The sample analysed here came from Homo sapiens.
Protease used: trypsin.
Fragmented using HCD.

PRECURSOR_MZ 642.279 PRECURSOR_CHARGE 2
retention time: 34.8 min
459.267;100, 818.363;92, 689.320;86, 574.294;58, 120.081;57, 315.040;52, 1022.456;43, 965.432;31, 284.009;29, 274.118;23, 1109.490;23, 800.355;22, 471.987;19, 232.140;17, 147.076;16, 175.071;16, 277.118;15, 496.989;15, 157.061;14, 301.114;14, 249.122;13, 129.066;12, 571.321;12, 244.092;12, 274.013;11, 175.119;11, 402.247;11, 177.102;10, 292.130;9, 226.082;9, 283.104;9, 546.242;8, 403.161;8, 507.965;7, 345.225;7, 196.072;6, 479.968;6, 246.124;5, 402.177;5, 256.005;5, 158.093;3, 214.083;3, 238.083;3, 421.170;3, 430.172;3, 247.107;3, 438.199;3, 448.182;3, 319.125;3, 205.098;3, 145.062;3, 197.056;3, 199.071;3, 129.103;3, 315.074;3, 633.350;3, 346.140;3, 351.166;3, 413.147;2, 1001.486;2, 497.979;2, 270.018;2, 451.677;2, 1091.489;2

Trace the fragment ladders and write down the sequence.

The 2+ precursor at m/z 642.279 corresponds to a neutral mass of 1282.543 Da.

The y series is read from the C-terminus and starts from water plus a proton (19.018):
y1 175.119: +156.101 = R
y2 232.140: +57.021 = G
y3 345.225: +113.085 = L/I
y4 402.247: +57.022 = G
y5 459.267: +57.020 = G
y6 574.294: +115.027 = D
y7 689.320: +115.026 = D
y8 818.363: +129.043 = a gap consistent with E
y9 965.432: +147.069 = F
y10 1022.456: +57.024 = G
y11 1109.490: +87.034 = S
How far from the last y ion to MH+? 174.06 = a gap consistent with S + S

b ions in order from the N-terminus, measured from a proton (1.007):
b2 175.071: +174.064 = a gap consistent with S + S
b4 319.125: +144.054 = maybe G + S; order not shown

That gives {174.064}SGF{129.043}DDGGLGR; these steps do not settle the rest. L = Leu or Ile.

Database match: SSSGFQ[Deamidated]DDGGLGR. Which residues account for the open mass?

- SS: calculated 174.064, observed 174.064
- Q[Deamidated]: calculated 129.043, observed 129.043
Calculated mass 1282.543 Da; observed 1282.543 Da.

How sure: confident
Marked peaks: 459.27: y5; 818.36: y8; 689.32: y7; 574.29: y6; 120.08: F immonium; 1022.46: y10; 965.43: y9; 274.12: int SGF-18; 1109.49: y11; 800.36: y8-18; 232.14: y2; 147.08: a2; 175.07: b2; 277.12: int FQ[Deamidated]; 157.06: b2-18; 301.11: b4-18; 249.12: int FQ[Deamidated]-28; 244.09: b3-18; 175.12: y1; 402.25: y4; 177.10: int GF-28; 292.13: int SGF; 546.24: y11-18^2+; 345.23: y3; 158.09: y1-17; 421.17: int SGFQ[Deamidated]; 448.18: b5-18; 319.13: b4; 205.10: int GF; 145.06: int SG